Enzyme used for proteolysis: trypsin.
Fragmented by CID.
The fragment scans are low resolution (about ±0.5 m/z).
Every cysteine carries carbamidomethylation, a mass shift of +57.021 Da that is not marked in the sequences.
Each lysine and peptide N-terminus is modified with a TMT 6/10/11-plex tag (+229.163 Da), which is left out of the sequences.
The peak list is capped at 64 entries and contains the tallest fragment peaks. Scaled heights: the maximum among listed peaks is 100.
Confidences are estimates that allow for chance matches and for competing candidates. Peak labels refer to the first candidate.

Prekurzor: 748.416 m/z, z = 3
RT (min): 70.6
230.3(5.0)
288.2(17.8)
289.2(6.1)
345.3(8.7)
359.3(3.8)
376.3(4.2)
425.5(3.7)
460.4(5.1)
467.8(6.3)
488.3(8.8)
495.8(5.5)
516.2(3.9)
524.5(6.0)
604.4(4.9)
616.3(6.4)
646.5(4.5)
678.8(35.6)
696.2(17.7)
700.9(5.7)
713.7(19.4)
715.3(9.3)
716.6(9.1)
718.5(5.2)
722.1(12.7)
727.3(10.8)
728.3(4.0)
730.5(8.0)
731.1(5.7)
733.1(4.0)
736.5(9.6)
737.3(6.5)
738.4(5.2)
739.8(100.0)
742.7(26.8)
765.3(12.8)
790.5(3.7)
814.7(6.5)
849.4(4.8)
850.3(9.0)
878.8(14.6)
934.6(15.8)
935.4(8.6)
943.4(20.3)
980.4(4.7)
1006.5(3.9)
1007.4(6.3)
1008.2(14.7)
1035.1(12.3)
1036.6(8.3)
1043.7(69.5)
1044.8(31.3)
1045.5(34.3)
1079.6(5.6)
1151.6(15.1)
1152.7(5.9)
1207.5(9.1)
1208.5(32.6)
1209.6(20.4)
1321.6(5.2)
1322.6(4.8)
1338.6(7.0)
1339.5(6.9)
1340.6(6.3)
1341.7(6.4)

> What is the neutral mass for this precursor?
By the relation M = (m/z − 1.00728) × 3, M is 2242.226 Da.

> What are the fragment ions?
[(376.3, "y1 +K"), (790.5, "y3 +GK"), (467.8, "y5++ +GS"), (524.5, "y6++ +L"), (1207.5, "y7 +C"), (604.4, "y7++"), (765.3, "y10++ +SSF"), (814.7, "y11++ +V"), (878.8, "y12++ +Q"), (943.4, "y13++ +E"), (488.3, "b2 +EE"), (616.3, "b3 +Q"), (715.3, "b4 +V"), (1036.6, "b7 +SSF"), (727.3, "b11++"), (646.5, "b9-H2O++"), (934.6, "y5 or b13++"), (742.7, "prec-H2O+++")]

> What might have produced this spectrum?
EEQVSSFCLGSGKK
How sure: 0.99

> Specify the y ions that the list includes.
y1, y3, y5, y6, y7, y10, y11, y12 and y13.

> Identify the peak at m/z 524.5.
What appears at m/z 524.5 is y6++, namely the last 6 residues (LGSGKK), charge 2+.

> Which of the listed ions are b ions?
b2, b3, b4, b7 and b11.